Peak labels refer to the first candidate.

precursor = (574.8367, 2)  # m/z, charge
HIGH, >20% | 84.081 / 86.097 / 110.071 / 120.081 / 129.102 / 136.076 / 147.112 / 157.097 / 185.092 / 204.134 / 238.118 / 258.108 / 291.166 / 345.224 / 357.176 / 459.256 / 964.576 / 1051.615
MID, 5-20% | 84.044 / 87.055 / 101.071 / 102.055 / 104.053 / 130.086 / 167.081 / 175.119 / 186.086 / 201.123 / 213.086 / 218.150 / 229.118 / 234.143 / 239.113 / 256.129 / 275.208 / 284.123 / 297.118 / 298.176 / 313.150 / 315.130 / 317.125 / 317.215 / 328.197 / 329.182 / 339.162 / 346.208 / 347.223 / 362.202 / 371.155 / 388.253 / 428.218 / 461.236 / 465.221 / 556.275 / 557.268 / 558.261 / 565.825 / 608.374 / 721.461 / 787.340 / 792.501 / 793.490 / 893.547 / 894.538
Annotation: 147.112 y1+, 275.208 y2+, 608.374 y5+, 721.461 y6+, 792.501 y7+, 893.547 y8+, 964.576 y9+, 1051.615 y10+, 185.092 b2+, 256.129 b3+, 357.176 b4+, 428.218 b5+, 129.102 y1-H2O+, 130.086 y1-NH3+, 167.081 b2-H2O+, 238.118 b3-H2O+, 339.162 b4-H2O+, 157.097 a2+, 329.182 a4+, 565.825 prec-H2O++, 84.081 imm(K-NH3), 86.097 imm(L/I), 120.081 imm(F)
Ranking:
  PSATALSFVKK - secure
Formula: C53H89N13O15; Precursor mass error: -1.1 ppm; Share of listed intensity explained: 49%; Bonds covered: 8 of 10; Measured neutral mass: 1147.659 Da; Termini: one end was not made by the enzyme

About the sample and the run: The sample originates from Maribacter sp. MAR_2009_72. Conditions of this sample: strain: MAR_2009_72 (DSM 29384); material: cells; medium: HaHa_100V with 0.3 g/L casamino acids; treatment: galactose; dose: 2 g/L; time: harvest at OD600 0.25. The digestion used trypsin. Acquisition: HCD on Q Exactive HF.